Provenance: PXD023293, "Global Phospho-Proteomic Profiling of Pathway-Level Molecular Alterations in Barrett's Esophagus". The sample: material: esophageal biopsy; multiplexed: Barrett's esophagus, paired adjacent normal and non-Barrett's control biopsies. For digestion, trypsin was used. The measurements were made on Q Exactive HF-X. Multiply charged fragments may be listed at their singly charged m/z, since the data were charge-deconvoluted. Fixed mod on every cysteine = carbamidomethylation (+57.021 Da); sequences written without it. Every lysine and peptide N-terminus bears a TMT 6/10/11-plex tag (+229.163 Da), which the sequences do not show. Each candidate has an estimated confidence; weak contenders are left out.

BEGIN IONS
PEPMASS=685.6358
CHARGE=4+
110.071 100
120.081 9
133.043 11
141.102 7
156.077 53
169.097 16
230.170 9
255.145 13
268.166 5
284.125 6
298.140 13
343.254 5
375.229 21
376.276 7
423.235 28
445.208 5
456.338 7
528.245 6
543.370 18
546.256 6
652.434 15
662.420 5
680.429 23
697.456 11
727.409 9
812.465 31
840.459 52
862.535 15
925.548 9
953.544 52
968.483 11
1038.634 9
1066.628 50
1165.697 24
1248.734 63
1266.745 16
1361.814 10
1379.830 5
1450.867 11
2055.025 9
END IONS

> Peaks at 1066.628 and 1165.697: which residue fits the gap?
The residue matching the gap of 99.069 is valine (V), residue mass 99.068.

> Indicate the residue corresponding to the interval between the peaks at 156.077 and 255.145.
The peaks are 99.068 apart, matching valine (V) with residue mass 99.068.

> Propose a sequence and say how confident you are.
LLSHCLLVTLAAHLPAEFTPAVH [firm]

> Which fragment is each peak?
110.071 [immonium H], 120.081 [immonium F], 133.043 [immonium C(cam)], 141.102 [PA-CO internal], 156.077 [y1], 169.097 [PA internal], 230.170 [cleaved tag], 255.145 [y2], 268.166 [PAV internal], 298.140 [PAE internal], 343.254 [b1], 423.235 [y4], 445.208 [PAEF internal], 456.338 [b2], 543.370 [b3], 546.256 [PAEFT internal], 652.434 [a4], 662.420 [b4-H2O], 680.429 [b4], 812.465 [a5], 840.459 [b5], 925.548 [a6], 953.544 [b6], 968.483 [y9], 1038.634 [a7], 1066.628 [b7], 1165.697 [b8], 1248.734 [b9-H2O], 1266.745 [b9], 1361.814 [b10-H2O], 1379.830 [b10], 1450.867 [b11]